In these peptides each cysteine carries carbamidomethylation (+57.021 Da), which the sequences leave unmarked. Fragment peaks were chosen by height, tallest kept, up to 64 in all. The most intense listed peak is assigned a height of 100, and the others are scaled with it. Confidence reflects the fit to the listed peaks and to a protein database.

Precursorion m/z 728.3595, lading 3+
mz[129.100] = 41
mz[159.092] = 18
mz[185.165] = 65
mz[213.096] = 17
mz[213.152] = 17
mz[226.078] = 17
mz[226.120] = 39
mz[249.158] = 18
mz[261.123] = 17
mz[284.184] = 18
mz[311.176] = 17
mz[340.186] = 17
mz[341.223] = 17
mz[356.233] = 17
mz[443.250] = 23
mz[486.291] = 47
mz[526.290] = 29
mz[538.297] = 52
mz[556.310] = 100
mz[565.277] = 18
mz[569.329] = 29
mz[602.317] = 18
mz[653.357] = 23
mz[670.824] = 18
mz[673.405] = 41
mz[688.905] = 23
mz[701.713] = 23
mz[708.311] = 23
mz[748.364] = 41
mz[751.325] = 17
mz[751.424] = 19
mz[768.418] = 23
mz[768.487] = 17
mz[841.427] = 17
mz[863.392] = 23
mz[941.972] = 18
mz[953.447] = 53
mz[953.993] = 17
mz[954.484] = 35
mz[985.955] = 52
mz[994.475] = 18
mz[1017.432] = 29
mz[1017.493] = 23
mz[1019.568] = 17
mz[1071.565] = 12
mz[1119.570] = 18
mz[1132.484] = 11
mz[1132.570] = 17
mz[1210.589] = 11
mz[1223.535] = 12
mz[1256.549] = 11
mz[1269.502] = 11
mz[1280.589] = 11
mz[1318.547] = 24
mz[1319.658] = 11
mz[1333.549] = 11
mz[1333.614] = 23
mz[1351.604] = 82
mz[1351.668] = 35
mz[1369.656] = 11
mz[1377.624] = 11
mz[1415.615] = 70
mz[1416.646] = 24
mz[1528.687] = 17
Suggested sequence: LVAENKLPWDGPDDM(+15.99)PLEK
P(correct): 90%
Modified residues: oxidation on M15; Elemental formula: C97H151N23O32S; Mass error: -2.3 ppm; Share of listed intensity explained: 29%; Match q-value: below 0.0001; Observed mass: 2182.057 Da; Order not fixed by the main ion series: L1-V2, A3-K6, D10-P12, D14-M15, P16-K19
Explained peaks: 1415.615 is y12, 185.165 is a2, 985.955 is y17++, 486.291 is y4, 748.364 is y6, 569.329 is y5-CH4SO, 526.290 is b9++, 1318.547 is y11, 708.311 is y12++, 863.392 is y7, 751.424 is b7-NH3, 159.092 is imm(W), 340.186 is internal PLE, 1528.687 is y13, 1132.484 is y10

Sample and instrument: The sample was taken from Cyprinus carpio. The sample: material: skin mucus; treatment: Ichthyophthirius multifiliis exposure by cohabitation; time: 9 days post-exposure; group: exposed 9 days. Peptides were generated by digestion with trypsin. The measurements were made on TripleTOF 5600.